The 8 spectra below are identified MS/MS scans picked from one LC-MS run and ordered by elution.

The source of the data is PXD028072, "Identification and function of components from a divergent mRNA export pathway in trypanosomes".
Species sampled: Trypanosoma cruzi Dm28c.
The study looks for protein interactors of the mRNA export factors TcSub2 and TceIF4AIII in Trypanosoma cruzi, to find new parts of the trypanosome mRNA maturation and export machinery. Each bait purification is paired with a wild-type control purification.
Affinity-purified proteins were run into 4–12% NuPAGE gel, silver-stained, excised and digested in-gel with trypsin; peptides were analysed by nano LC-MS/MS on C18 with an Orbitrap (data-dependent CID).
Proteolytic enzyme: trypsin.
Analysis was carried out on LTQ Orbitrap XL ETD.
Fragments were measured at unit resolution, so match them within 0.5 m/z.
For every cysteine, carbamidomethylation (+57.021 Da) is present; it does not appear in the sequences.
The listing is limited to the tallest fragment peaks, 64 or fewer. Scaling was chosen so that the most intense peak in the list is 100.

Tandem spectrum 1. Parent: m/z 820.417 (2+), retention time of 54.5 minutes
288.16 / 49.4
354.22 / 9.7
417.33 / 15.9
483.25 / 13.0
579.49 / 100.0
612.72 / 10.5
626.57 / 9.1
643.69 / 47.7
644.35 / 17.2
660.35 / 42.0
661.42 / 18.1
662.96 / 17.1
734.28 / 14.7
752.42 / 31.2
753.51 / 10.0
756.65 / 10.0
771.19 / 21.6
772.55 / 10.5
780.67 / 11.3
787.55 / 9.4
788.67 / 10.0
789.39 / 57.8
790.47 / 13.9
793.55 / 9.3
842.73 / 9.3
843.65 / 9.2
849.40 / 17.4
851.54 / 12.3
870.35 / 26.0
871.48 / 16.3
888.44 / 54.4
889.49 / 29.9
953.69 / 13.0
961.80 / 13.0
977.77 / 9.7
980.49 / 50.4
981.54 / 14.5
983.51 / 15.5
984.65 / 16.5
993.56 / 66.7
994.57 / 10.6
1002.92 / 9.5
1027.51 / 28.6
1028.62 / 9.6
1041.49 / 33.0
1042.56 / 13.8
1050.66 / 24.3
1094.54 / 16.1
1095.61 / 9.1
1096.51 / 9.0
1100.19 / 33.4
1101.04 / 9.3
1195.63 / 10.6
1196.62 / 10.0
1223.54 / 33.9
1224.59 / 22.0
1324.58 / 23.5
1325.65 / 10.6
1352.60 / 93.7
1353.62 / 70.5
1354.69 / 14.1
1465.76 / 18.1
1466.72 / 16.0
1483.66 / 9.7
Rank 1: (-17.03)-QLEELRVENEELR
Conf.: 99%
What each peak is:
  288.16 y2
  354.22 b3
  417.33 y3
  483.25 b4
  579.49 y9^2+
  643.69 y10^2+
  660.35 y5
  661.42 y5 M+1
  734.28 b6-18
  752.42 b6
  753.51 b6 M+1
  789.39 y6
  790.47 y6 M+1
  851.54 b7
  888.44 y7
  889.49 y7 M+1
  980.49 b8
  981.54 b8 M+1
  1027.51 y8-17
  1028.62 y8-17 M+1
  1094.54 b9
  1095.61 b9 M+1
  1195.63 a10
  1223.54 b10
  1224.59 b10 M+1
  1324.58 a11
  1352.60 b11
  1353.62 b11 M+1
  1465.76 b12
  1466.72 b12 M+1

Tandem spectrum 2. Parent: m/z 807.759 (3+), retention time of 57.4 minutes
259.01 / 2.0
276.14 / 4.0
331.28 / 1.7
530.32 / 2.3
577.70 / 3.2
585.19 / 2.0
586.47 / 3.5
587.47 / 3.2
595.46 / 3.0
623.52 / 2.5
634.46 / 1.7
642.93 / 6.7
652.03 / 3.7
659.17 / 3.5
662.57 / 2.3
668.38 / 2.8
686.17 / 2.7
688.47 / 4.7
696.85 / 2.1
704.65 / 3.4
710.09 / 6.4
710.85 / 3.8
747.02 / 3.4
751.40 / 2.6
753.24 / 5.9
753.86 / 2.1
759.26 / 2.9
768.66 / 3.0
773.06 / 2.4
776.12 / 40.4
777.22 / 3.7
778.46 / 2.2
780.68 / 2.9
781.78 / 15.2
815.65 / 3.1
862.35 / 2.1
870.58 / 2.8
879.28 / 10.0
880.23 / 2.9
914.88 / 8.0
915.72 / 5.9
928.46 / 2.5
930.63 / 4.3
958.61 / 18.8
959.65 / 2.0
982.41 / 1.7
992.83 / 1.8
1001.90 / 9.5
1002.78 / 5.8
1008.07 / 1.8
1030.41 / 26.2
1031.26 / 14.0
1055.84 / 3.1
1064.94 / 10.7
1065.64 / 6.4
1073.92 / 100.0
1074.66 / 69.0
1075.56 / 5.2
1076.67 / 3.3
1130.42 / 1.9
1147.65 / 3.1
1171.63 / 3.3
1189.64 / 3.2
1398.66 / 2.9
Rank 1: FQSGSSAQQAIAGLNGFNILNKR
Conf.: 99%
What each peak is:
  259.01 b2-17
  276.14 b2
  530.32 y4
  623.52 y11^2+
  776.12 b8-17
  777.22 b8-17 M+1
  879.28 y16^2+
  914.88 y17^2+
  1001.90 y19^2+
  1030.41 y20^2+
  1064.94 y21-18^2+ or y21-17^2+
  1073.92 y21^2+
  1171.63 y10-17

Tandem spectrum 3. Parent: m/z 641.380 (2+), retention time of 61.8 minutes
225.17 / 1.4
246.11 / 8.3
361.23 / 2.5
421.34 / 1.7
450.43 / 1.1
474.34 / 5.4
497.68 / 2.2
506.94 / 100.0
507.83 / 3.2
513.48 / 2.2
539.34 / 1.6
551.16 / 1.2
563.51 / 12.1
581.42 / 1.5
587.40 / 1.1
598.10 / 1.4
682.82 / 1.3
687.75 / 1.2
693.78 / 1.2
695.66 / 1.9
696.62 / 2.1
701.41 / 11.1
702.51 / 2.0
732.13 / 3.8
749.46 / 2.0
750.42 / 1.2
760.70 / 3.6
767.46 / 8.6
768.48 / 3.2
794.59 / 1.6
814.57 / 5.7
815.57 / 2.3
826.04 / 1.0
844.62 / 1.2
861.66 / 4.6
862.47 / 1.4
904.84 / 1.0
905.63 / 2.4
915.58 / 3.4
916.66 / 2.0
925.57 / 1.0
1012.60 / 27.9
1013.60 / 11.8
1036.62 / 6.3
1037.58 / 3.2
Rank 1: VGIPTINILDAR
Conf.: 99%
What each peak is:
  246.11 y2
  361.23 y3
  474.34 y4
  506.94 y9^2+
  563.51 y10^2+
  581.42 b6
  587.40 y5
  701.41 y6
  702.51 y6 M+1
  814.57 y7
  815.57 y7 M+1
  915.58 y8
  916.66 y8 M+1
  1012.60 y9
  1013.60 y9 M+1
  1036.62 b10
  1037.58 b10 M+1

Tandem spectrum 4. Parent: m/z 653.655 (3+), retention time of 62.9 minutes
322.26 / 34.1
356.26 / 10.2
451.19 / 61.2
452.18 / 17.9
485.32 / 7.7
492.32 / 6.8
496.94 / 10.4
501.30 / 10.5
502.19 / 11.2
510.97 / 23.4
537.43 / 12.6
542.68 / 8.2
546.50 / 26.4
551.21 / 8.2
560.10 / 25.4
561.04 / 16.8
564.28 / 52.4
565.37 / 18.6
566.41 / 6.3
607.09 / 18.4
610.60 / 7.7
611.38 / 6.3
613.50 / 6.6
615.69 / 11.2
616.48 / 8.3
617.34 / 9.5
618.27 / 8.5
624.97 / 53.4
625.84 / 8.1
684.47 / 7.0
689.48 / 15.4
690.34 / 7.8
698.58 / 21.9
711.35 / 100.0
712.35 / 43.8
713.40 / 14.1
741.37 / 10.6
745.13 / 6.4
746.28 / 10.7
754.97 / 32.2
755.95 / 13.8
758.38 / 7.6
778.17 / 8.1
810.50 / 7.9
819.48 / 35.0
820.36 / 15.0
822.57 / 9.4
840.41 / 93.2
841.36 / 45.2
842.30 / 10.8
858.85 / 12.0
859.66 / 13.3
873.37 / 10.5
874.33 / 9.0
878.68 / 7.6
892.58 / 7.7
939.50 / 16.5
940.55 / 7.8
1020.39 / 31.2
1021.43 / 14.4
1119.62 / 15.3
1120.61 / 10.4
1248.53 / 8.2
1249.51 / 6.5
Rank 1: LENKGSEDFVEFLEFR
Conf.: 99%
What each peak is:
  322.26 y2
  356.26 y5^2+
  451.19 y3
  452.18 y3 M+1
  485.32 b4
  502.19 b9-17^2+ or b9-18^2+
  510.97 b9^2+
  551.21 b10-18^2+
  560.10 b10^2+
  564.28 y4
  565.37 y4 M+1
  624.97 b11^2+
  689.48 b12-18^2+
  698.58 b12^2+
  711.35 y5
  712.35 y5 M+1
  741.37 b7-17
  754.97 b13^2+
  758.38 b7
  810.50 b14-18^2+
  819.48 b14^2+
  840.41 y6
  841.36 y6 M+1
  858.85 y14^2+
  873.37 b8
  939.50 y7
  940.55 y7 M+1
  1020.39 b9
  1021.43 b9 M+1
  1119.62 b10
  1120.61 b10 M+1
  1248.53 b11
  1249.51 b11 M+1

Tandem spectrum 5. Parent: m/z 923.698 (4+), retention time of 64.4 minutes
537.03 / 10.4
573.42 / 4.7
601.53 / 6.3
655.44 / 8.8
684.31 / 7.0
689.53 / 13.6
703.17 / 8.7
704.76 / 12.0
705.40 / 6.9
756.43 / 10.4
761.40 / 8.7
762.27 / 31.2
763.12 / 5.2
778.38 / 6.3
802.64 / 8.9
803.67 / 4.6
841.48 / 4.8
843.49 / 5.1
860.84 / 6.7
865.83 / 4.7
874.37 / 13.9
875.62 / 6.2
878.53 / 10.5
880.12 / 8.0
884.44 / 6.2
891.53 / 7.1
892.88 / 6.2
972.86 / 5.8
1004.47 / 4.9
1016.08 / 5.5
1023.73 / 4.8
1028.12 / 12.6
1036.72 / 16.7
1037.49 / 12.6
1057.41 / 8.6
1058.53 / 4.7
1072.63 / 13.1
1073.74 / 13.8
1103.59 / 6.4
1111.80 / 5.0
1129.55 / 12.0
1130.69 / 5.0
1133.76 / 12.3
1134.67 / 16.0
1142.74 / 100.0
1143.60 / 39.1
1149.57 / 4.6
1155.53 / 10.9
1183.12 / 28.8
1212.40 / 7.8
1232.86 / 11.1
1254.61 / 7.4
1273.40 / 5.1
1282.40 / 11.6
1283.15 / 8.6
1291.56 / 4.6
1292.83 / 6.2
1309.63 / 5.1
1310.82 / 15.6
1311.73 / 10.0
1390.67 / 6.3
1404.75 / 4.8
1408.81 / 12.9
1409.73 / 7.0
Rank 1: EYDFQLLRDEVPDPDYHTMVVGPTLNQCLVK
Conf.: 90%
What each peak is:
  537.03 y9^2+ or b4-18
  704.76 b11^2+
  761.40 y6
  762.27 y20^3+
  778.38 b6-18
  874.37 y7 or b22^3+
  1036.72 y18^2+
  1072.63 y9
  1129.55 y10
  1130.69 y10 M+1
  1142.74 y20^2+
  1183.12 b19^2+ or y21-18^2+
  1232.86 b20^2+
  1282.40 b21^2+
  1291.56 b10-18
  1309.63 b10
  1310.82 b22^2+
  1390.67 b11-18
  1408.81 b11

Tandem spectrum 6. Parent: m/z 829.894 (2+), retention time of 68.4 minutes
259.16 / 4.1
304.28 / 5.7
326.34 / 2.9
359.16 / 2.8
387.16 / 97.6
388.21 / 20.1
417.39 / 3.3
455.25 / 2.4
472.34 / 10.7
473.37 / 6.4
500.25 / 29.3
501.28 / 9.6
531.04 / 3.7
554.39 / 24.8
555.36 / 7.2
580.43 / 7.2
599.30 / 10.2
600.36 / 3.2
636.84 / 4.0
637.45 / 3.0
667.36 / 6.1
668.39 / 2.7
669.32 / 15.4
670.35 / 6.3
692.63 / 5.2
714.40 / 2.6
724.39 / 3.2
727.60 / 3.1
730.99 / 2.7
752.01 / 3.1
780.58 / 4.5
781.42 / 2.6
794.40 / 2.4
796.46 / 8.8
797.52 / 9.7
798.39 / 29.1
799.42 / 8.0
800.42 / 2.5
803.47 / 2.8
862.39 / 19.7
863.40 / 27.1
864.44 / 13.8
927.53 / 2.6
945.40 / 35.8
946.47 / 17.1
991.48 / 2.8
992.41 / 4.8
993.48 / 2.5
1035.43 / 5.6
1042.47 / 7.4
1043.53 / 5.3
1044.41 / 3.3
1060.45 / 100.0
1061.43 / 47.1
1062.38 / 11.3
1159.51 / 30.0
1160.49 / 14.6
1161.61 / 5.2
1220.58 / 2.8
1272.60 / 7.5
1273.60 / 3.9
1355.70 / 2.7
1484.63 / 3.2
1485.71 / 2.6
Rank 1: (-17.03)-QFQLVDFEDHLER
Conf.: 99%
What each peak is:
  259.16 b2
  304.28 y2
  359.16 a3
  387.16 b3
  388.21 b3 M+1
  472.34 a4
  500.25 b4
  501.28 b4 M+1
  554.39 y4
  555.36 y4 M+1
  580.43 y9^2+
  599.30 b5
  600.36 b5 M+1
  636.84 y10^2+
  669.32 y5
  670.35 y5 M+1
  714.40 b6
  798.39 y6
  799.42 y6 M+1
  927.53 y7-18
  945.40 y7
  946.47 y7 M+1
  1042.47 y8-18
  1043.53 y8-18 M+1
  1060.45 y8
  1061.43 y8 M+1
  1159.51 y9
  1160.49 y9 M+1
  1272.60 y10
  1273.60 y10 M+1
  1355.70 b11
  1484.63 b12
  1485.71 b12 M+1

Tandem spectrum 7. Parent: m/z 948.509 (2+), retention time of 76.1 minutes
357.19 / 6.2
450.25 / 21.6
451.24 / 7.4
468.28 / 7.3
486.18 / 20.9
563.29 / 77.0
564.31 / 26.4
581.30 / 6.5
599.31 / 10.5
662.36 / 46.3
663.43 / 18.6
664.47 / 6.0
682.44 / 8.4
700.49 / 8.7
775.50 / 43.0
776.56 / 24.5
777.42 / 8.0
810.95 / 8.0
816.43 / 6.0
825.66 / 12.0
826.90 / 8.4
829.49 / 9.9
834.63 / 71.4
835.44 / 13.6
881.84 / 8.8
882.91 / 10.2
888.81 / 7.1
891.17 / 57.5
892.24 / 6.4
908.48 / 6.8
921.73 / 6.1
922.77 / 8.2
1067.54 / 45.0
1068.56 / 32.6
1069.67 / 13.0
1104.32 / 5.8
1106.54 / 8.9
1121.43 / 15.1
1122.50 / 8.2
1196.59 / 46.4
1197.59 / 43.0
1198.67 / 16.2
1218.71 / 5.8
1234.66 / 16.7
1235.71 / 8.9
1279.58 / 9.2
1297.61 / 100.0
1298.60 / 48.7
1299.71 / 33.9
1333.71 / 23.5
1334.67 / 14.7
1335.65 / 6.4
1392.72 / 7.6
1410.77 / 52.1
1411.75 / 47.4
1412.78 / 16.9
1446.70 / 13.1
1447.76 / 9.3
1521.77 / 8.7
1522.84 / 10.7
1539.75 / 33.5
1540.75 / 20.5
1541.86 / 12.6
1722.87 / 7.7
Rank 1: DLKELTEEYLVLFQR
Conf.: 99%
What each peak is:
  357.19 b3
  450.25 y3
  451.24 y3 M+1
  468.28 b4-18
  486.18 b4
  563.29 y4
  564.31 y4 M+1
  581.30 b5-18
  599.31 b5
  662.36 y5
  663.43 y5 M+1
  682.44 b6-18
  700.49 b6
  775.50 y6
  776.56 y6 M+1
  825.66 y13-18^2+
  829.49 b7
  834.63 y13^2+
  891.17 y14^2+
  1067.54 y8
  1068.56 y8 M+1
  1121.43 b9
  1122.50 b9 M+1
  1196.59 y9
  1197.59 y9 M+1
  1234.66 b10
  1235.71 b10 M+1
  1279.58 y10-18
  1297.61 y10
  1298.60 y10 M+1
  1333.71 b11
  1334.67 b11 M+1
  1392.72 y11-18
  1410.77 y11
  1411.75 y11 M+1
  1446.70 b12
  1447.76 b12 M+1
  1521.77 y12-18
  1522.84 y12-17
  1539.75 y12
  1540.75 y12 M+1

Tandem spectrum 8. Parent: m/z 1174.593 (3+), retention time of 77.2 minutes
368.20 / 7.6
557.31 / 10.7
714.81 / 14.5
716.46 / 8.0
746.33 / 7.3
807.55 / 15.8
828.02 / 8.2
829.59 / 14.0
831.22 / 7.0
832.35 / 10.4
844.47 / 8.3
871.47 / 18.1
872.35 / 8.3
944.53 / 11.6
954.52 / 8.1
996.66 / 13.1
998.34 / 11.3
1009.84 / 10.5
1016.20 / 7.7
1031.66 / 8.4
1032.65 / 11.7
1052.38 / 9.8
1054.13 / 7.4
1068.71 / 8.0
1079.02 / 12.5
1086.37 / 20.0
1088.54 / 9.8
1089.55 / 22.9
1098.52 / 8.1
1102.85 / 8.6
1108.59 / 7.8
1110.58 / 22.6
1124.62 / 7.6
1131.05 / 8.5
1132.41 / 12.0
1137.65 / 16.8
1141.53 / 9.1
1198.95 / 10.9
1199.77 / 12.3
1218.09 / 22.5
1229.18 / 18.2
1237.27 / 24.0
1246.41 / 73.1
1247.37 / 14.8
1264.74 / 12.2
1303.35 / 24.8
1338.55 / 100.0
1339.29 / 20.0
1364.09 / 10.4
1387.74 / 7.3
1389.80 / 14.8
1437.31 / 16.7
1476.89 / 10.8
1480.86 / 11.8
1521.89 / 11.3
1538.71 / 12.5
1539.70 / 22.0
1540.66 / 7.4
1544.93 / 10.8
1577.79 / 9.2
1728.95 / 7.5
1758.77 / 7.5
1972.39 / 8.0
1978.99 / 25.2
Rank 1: GM(+15.99)QNLSTVALGPCAVVQGALPEILSQTPESYFK
Conf.: 90%
What each peak is:
  871.47 y7
  872.35 y7 M+1
  954.52 y17^2+
  1031.66 b10
  1068.71 y9-18
  1086.37 y9
  1088.54 b11
  1089.55 y20^2+
  1199.77 y10
  1218.09 y22^2+
  1237.27 y23-18^2+
  1246.41 y23^2+
  1338.55 y25^2+
  1387.74 y26^2+
  1480.86 b29-18^2+
  1538.71 y13